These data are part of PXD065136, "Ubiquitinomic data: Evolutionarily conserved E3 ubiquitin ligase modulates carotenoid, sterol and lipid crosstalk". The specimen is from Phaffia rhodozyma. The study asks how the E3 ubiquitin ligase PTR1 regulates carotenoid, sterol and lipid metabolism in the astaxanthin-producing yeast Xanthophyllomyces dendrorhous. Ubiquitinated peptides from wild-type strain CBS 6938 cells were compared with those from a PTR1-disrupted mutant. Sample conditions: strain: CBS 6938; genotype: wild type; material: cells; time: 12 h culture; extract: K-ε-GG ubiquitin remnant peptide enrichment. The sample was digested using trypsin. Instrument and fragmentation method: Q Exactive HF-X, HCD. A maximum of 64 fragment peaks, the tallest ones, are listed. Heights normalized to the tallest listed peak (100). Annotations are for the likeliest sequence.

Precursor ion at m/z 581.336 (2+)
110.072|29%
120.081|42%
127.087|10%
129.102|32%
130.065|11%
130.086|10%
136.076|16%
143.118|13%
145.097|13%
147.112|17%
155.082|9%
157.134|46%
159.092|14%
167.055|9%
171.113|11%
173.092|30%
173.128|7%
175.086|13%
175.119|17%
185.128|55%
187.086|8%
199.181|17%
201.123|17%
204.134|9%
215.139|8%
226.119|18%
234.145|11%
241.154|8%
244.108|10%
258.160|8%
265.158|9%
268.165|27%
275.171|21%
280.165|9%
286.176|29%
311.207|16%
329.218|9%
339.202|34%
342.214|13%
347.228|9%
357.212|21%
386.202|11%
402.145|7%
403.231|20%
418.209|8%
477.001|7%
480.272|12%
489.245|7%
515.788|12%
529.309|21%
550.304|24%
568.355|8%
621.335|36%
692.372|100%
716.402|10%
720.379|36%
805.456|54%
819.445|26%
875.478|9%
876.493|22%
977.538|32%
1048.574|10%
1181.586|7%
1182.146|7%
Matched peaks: y1 +K at 147.112 | y2 +G at 204.134 | y3 +A at 275.171 | y4 +Q at 403.231 | y5 +F at 550.304 | y6 +A at 621.335 | y7 +A at 692.372 | y8 +I at 805.456 | y9 +A at 876.493 | y10 +T at 977.538 | y11 +A at 1048.574 | b2 +IA at 185.128 | b3 +T at 286.176 | b4 +A at 357.212 | y1-H2O at 129.102 | y1-NH3 at 130.086 | y4-NH3 at 386.202 | y10-H2O^2+ at 480.272 | y11-H2O^2+ at 515.788 | b3-H2O at 268.165 | b4-H2O at 339.202 | a2 at 157.134 | a4 at 329.218 | internal-AT-CO at 145.097 | internal-AT-H2O at 155.082 | internal-AT at 173.092 | internal-AAFQ at 418.209 | F immonium at 120.081
Possible sequences:
* IATAIAAFQAGK (0.99)
Modifications: none
Share of listed intensity explained: 62%
Bond coverage: 11 of 11
Source protein: HAM1-like N-terminal domain-containing protein (A0A0F7SG25)
Measured neutral mass: 1160.657 Da
Stretches of unproven order: none